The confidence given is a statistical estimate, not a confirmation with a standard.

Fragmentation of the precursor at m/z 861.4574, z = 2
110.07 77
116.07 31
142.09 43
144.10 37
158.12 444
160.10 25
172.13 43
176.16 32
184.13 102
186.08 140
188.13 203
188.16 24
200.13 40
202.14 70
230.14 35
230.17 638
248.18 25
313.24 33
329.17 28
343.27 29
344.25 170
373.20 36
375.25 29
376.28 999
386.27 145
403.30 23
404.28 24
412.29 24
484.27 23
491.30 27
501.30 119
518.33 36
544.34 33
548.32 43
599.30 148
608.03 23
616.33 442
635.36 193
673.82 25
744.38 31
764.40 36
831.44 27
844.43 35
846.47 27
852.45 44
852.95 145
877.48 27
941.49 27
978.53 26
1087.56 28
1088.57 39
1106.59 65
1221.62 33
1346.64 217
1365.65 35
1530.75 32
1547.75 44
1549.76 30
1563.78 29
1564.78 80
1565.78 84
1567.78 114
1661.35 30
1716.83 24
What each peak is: 376.28 y1 +K(+229.16) | 491.30 y2 +D | 548.32 y3 +G | 635.36 y4 +S | 764.40 y5 +E | 877.48 y6 +L | 978.53 y7 +T | 1106.59 y8 +Q | 1221.62 y9 +D | 386.27 b1 +(+229.16)-R | 501.30 b2 +D | 616.33 b3 +D | 744.38 b4 +Q | 1087.56 b7 +TLE | 1346.64 b10 +SGD | 673.82 b10²⁺ | 1088.57 y8-H2O | 484.27 b2-NH3 | 599.30 b3-NH3 | 941.49 b6-NH3 | 852.45 prec-H2O²⁺ | 852.95 prec-NH3²⁺ | 230.17 cleaved tag
Candidate: (+229.16)-RDDQTLESGDK(+229.16)
Probability: 99%
Also possible: none found
Monoisotopic mass: 1720.8997 Da
Intensity explained: 59%
Backbone bonds with an ion: 10 of 10
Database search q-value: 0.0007
Protein: Titin (Ttn, A2ASS6)
Position in protein: 14375-14385
Organism: Mus musculus
Observed mass: 1720.900 Da
Order not shown by the fragments: none

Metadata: The specimen is from Mus musculus. Sample details: strain: C57BL/6 background; material: tibialis anterior muscle; health: mixed: healthy and Duchenne muscular dystrophy models; time: 80 weeks of age; multiplexed genotypes: wild type, mdx, mdx52 (3 mice each); fraction: IEF fraction 27. Enzymatic digestion was performed using trypsin. Spectra were recorded on Q Exactive using HCD fragmentation.